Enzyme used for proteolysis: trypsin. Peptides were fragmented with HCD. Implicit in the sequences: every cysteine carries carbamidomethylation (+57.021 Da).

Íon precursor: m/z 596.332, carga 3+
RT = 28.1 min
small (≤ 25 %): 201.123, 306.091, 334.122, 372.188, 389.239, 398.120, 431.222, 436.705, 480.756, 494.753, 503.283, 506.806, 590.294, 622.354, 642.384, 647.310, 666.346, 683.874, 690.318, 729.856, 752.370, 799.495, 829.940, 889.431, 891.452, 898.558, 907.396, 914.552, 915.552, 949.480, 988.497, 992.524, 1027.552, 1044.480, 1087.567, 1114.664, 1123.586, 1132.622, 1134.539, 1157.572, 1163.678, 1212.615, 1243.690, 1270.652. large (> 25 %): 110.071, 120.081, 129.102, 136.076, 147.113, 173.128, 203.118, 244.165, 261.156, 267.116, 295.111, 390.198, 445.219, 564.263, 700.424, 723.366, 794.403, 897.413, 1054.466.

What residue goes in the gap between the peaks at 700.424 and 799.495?
The observed gap, 99.071, agrees with the residue mass of valine (V), 99.068.

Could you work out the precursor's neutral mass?
1785.974 Da, i.e. (m/z − 1.00728) × 3.

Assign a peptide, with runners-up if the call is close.
1. KFGQYAGHVVPTILEK (prob. 99%)

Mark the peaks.
imm H 110.07; imm F 120.08; y1-H2O+ 129.10; imm Y 136.08; y1+ 147.11; y3+ 389.24; b8-NH3++ 436.71; b8++ 445.22; b9++ 494.75; y6+ 700.42; b7+ 752.37; y7+ 799.50; b8+ 889.43; y8+ 898.56; b9+ 988.50; b10+ 1087.57; y11+ 1163.68

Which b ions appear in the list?
b7, b8, b9 and b10.

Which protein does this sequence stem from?
Cytoskeleton-associated protein 5 (CKAP5, Q14008), residues 354 to 369.